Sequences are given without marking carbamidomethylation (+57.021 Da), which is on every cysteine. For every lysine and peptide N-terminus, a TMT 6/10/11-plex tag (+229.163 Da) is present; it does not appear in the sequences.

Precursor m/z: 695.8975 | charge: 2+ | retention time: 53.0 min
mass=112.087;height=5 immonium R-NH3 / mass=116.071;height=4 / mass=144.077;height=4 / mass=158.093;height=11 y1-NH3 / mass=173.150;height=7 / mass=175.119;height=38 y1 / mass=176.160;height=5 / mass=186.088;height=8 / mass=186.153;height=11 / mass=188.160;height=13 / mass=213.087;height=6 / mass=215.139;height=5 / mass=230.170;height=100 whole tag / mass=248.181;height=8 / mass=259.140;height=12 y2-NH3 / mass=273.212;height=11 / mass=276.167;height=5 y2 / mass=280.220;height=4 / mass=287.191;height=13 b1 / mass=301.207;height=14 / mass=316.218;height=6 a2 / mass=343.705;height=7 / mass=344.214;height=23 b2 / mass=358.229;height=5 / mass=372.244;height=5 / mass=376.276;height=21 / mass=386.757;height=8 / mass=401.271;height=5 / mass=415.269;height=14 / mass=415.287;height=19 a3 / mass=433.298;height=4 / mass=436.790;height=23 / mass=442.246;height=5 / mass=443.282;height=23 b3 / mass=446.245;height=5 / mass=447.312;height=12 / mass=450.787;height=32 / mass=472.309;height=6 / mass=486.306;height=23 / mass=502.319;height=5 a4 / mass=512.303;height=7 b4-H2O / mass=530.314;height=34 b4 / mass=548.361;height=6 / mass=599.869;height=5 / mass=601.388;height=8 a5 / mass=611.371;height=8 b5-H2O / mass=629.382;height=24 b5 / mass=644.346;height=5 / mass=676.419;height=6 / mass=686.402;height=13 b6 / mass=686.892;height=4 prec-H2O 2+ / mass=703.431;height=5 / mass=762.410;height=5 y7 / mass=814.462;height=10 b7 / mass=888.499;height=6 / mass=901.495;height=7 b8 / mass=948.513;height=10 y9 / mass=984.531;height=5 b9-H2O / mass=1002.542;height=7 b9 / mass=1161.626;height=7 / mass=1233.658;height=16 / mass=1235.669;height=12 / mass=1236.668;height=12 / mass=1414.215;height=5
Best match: GGVSVGQSTLTR
P(correct): 99%
Molecular formula: C55[13C]4H104N17[15N]O20
Monoisotopic mass: 1389.7779 Da
Precursor mass error: +1.8 ppm
Cleavages seen: 11 of 11
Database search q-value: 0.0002
Taxon: Emiliania huxleyi
Residues the ladder does not order: none

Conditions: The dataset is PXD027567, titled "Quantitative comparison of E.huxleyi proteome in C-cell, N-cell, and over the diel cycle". Sample origin: Emiliania huxleyi. Digest: trypsin. Spectra from Q Exactive HF, fragmentation method HCD.